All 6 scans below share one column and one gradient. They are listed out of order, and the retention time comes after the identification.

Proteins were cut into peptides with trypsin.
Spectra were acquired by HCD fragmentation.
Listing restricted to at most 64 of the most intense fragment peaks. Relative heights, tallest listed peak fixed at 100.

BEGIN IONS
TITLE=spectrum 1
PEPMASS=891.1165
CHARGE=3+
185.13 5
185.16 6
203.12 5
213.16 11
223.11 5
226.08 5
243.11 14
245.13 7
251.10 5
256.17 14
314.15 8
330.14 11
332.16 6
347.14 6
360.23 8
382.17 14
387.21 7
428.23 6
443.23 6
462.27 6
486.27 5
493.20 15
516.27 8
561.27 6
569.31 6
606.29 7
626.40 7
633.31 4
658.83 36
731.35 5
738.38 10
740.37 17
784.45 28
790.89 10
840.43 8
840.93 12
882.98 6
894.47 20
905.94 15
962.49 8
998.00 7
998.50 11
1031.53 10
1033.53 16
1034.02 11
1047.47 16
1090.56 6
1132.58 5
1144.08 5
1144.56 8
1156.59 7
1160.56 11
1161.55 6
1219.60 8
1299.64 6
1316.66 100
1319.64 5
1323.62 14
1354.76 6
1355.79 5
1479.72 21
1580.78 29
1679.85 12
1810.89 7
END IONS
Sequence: YSNQLAAIMVTYPSTHGVFESSIR
Match confidence: 99%
Peak labels: {"y4": 462.27, "y6": 738.38, "y8": 894.47, "y9": 1031.53, "y9 2+": 516.27, "y10": 1132.58, "y11": 1219.60, "y12": 1316.66, "y12 2+": 658.83, "y13": 1479.72, "y13 2+": 740.37, "y14": 1580.78, "y14 2+": 790.89, "y15": 1679.85, "y15 2+": 840.43, "y16": 1810.89, "y16 2+": 905.94, "y17 2+": 962.49, "y18 2+": 998.00, "y19 2+": 1033.53, "b2": 251.10, "b4": 493.20, "b5": 606.29, "y12-NH3": 1299.64, "b3-H2O": 347.14, "b7-NH3": 731.35, "a2": 223.11, "internal LA": 185.13, "internal NQ": 243.11, "internal IM": 245.13, "internal LAA": 256.17, "internal MVT-H2O": 314.15, "internal SNQ": 330.14, "internal MVT": 332.16, "internal AAIM": 387.21, "internal SNQL": 443.23, "y15 2+ M+1": 840.93, "y18 2+ M+1": 998.50}
RT (min): 66.4

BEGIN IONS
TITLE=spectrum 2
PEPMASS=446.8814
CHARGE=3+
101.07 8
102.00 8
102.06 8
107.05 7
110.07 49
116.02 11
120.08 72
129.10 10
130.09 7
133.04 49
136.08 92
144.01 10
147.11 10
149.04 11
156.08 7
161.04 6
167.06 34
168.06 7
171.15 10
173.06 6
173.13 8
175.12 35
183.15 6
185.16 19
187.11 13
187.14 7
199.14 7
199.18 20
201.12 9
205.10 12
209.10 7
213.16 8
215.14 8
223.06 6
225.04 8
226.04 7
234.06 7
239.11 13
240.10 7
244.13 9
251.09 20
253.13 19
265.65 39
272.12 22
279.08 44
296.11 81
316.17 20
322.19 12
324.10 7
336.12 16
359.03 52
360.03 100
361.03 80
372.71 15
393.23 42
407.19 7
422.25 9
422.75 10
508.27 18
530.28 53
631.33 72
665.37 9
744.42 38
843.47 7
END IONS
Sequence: C[+57.0215]YGDVLTHAFR
Match confidence: 99%
Peak labels: {"y1": 175.12, "y2": 322.19, "y3": 393.23, "y4": 530.28, "y4 2+": 265.65, "y5": 631.33, "y5 2+": 316.17, "y6": 744.42, "y6 2+": 372.71, "y7 2+": 422.25, "y9 2+": 508.27, "b2": 324.10, "a1": 133.04, "a2": 296.11, "internal GD": 173.06, "internal VL-CO": 185.16, "internal LT-CO": 187.14, "internal HA": 209.10, "internal VL": 213.16, "internal LT": 215.14, "internal TH": 239.11, "internal GDV": 272.12, "internal YGD": 336.12, "imm. H": 110.07, "imm. F": 120.08, "imm. Y": 136.08}
RT (min): 45.2

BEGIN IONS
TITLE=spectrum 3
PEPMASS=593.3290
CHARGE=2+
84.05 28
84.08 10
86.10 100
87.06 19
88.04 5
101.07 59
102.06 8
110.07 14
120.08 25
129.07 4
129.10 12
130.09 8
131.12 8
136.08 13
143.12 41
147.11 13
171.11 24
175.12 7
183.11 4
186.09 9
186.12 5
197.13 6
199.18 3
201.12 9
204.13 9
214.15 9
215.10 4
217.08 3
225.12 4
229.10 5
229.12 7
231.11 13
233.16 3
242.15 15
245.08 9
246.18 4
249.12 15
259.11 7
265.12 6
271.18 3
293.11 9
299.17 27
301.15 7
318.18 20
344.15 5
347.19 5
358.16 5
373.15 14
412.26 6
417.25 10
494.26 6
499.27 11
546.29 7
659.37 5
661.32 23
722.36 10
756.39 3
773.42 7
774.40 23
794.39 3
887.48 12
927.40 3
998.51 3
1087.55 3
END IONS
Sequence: GLQLIDEVNGK
Match confidence: 99%
Peak labels: {"y1": 147.11, "y2": 204.13, "y3": 318.18, "y4": 417.25, "y5": 546.29, "y6": 661.32, "y7": 774.40, "y8": 887.48, "b2": 171.11, "b3": 299.17, "b4": 412.26, "y1-H2O": 129.10, "y1-NH3": 130.09, "y2-H2O": 186.12, "y3-NH3": 301.15, "y7-H2O": 756.39, "y9-NH3": 998.51, "y9-H2O 2+": 499.27, "a2": 143.12, "a3": 271.18, "internal ID-CO": 201.12, "internal LQ-CO": 214.15, "internal DE-CO": 217.08, "internal ID": 229.12, "internal LQ": 242.15, "internal DE": 245.08, "internal DEV": 344.15, "internal IDE": 358.16, "imm. E-H2O": 84.05, "imm. K-NH3": 84.08, "imm. L/I": 86.10, "imm. N": 87.06, "imm. D": 88.04, "imm. Q": 101.07, "imm. E": 102.06}
RT (min): 43.6

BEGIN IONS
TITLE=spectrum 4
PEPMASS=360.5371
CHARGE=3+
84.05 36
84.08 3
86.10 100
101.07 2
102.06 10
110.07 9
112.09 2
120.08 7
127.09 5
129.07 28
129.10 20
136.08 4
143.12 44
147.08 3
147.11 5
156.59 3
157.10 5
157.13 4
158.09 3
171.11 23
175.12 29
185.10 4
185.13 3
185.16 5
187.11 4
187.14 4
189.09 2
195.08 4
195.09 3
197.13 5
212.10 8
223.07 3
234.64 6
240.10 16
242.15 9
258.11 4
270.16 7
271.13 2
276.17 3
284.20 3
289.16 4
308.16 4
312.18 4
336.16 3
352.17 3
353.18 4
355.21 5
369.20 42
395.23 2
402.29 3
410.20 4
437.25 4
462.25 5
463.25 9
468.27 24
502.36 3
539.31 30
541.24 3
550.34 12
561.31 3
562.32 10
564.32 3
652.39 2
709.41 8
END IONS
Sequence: EQLGLAVGHR
Match confidence: 99%
Peak labels: {"y1": 175.12, "y2": 312.18, "y2 2+": 156.59, "y3": 369.20, "y3 2+": 185.10, "y4": 468.27, "y4 2+": 234.64, "y5": 539.31, "y5 2+": 270.16, "y6": 652.39, "y7": 709.41, "y7 2+": 355.21, "b2": 258.11, "y1-NH3": 158.09, "y3-NH3": 352.17, "b2-H2O": 240.10, "b3-H2O": 353.18, "b4-H2O": 410.20, "a1": 102.06, "internal VG-CO": 129.10, "internal LG-CO": 143.12, "internal VG": 157.10, "internal LA-CO": 157.13, "internal LG": 171.11, "internal LA": 185.13, "internal GH": 195.09, "internal QL": 242.15, "internal LGL": 284.20, "imm. E-H2O": 84.05, "imm. L/I": 86.10, "imm. Q": 101.07, "imm. H": 110.07, "imm. R-NH3": 112.09}
RT (min): 21.5

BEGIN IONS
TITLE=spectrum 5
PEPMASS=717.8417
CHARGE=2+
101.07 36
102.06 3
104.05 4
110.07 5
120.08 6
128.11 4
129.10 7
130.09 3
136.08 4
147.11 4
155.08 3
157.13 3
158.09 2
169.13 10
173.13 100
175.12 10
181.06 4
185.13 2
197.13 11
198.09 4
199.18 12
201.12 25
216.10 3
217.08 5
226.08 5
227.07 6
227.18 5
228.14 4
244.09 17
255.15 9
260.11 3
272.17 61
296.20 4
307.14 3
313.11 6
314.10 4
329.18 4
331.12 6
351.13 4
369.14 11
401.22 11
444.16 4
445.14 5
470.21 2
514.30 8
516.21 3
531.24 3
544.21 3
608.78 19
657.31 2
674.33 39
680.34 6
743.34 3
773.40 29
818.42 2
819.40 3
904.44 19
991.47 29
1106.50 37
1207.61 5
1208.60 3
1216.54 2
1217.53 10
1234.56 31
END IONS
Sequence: TVQDSMVC[+57.0215]LEPR
Match confidence: 99%
Peak labels: {"y1": 175.12, "y2": 272.17, "y3": 401.22, "y4": 514.30, "y5": 674.33, "y6": 773.40, "y7": 904.44, "y8": 991.47, "y9": 1106.50, "y10": 1234.56, "b2": 201.12, "b3": 329.18, "b5": 531.24, "y1-NH3": 158.09, "y2-NH3": 255.15, "y5-NH3": 657.31, "y10-H2O": 1216.54, "y10-NH3": 1217.53, "y10-H2O 2+": 608.78, "b7-H2O": 743.34, "a2": 173.13, "internal QD-CO": 216.10, "internal VQ": 228.14, "internal QD": 244.09, "internal VC[+57.0215]": 260.11, "internal QDS-H2O": 313.11, "internal QDS": 331.12, "imm. Q": 101.07, "imm. E": 102.06, "imm. M": 104.05}
RT (min): 39.7

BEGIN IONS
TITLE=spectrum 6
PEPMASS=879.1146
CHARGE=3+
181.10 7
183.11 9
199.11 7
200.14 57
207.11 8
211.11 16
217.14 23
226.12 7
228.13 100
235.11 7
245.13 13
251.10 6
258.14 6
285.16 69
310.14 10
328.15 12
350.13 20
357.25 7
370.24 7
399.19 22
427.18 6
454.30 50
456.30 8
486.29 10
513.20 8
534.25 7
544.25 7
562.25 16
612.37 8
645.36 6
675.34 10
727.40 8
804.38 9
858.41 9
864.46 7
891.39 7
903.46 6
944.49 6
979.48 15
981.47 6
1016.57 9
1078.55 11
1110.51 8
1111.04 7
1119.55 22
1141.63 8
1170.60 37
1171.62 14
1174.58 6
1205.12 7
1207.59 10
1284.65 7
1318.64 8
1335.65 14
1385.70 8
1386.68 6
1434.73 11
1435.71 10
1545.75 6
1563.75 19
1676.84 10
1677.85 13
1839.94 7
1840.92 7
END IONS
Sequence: NIGLPTEAYIEVQEVHDDGTPPIK
Match confidence: 99%
Peak labels: {"y3": 357.25, "y4": 454.30, "y6": 612.37, "y7": 727.40, "y9": 979.48, "y10": 1078.55, "y11": 1207.59, "y12": 1335.65, "y13": 1434.73, "y14": 1563.75, "y15": 1676.84, "y16": 1839.94, "y20 2+": 1119.55, "b2": 228.13, "b3": 285.16, "y12-NH3": 1318.64, "y14-H2O": 1545.75, "y20-NH3 2+": 1111.04, "b2-NH3": 211.11, "a2": 200.14, "internal PT-H2O": 181.10, "internal PT": 199.11, "internal AY-CO": 207.11, "internal AY": 235.11, "internal PTE-H2O": 310.14, "internal PTE": 328.15, "internal PTEA": 399.19, "internal PTEAY": 562.25, "internal PTEAYI": 675.34, "y15 M+1": 1677.85}
RT (min): 61.4